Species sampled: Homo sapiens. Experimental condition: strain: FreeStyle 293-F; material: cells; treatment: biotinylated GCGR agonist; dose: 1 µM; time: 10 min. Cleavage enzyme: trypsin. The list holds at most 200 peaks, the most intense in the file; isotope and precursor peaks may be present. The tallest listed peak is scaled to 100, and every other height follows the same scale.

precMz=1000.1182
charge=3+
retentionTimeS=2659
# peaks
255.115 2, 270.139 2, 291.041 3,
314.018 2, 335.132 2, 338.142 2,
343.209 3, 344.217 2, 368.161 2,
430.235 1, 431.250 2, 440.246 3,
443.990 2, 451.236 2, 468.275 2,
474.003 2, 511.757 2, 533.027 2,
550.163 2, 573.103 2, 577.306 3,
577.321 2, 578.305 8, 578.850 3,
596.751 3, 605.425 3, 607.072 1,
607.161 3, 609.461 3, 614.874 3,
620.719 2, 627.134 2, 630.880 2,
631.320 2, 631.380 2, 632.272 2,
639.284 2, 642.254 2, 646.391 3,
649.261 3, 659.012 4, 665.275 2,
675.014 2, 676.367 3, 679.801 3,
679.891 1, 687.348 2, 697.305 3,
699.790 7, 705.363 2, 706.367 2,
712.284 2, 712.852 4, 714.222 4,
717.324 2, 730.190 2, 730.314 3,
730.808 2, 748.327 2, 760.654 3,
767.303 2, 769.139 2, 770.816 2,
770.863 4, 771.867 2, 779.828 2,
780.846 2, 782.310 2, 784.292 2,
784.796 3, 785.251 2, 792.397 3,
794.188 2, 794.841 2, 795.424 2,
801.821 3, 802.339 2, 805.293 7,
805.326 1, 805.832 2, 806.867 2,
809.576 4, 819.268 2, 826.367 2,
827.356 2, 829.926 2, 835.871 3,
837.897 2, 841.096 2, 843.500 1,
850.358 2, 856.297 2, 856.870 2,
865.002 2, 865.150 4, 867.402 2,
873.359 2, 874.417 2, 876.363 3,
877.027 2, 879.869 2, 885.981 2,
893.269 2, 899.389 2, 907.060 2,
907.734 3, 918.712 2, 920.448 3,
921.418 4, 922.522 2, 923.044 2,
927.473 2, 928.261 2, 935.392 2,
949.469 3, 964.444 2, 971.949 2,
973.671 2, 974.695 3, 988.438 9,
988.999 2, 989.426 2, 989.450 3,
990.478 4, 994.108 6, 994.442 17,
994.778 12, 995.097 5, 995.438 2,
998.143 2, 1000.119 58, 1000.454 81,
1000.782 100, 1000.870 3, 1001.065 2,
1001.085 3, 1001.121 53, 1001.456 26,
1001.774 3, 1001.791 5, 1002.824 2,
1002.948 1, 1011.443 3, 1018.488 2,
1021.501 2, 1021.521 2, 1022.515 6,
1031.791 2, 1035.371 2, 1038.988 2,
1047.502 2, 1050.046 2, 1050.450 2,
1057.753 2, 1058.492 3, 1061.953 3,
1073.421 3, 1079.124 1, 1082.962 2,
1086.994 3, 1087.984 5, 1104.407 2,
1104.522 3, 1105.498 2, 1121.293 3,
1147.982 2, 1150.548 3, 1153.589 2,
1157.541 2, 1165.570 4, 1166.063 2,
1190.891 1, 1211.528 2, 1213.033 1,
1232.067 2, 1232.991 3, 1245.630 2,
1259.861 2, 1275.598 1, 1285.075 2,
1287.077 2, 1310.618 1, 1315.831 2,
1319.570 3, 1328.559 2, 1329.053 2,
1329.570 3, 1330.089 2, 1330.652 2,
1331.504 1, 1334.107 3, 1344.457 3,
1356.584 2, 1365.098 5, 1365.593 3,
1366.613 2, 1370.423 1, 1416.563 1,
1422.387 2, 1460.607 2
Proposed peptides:
* [+57.0215]-GGYDGYRPSFSNTPNSGYTQSQFSAPR: 35%
Neutral mass: 2997.333 Da
Explained peaks: 335.132 is b3, 343.209 is y3, 430.235 is y4, 577.306 is y5, 687.348 is y6-H2O, 705.363 is y6, 730.314 is b13++, 792.397 is y7, 827.356 is b15-NH3++, 835.871 is b15++, 920.448 is y8, 921.418 is y17++, 989.426 is b18++, 994.108 is p-H2O+++, 994.442 is p-NH3+++, 994.778 is p-NH3+++ 13C, 1021.501 is y9, 1086.994 is y20++, 1211.528 is b22++, 1310.618 is y12-H2O, 1319.570 is b24-H2O++, 1328.559 is b24++, 1329.053 is b24++ 13C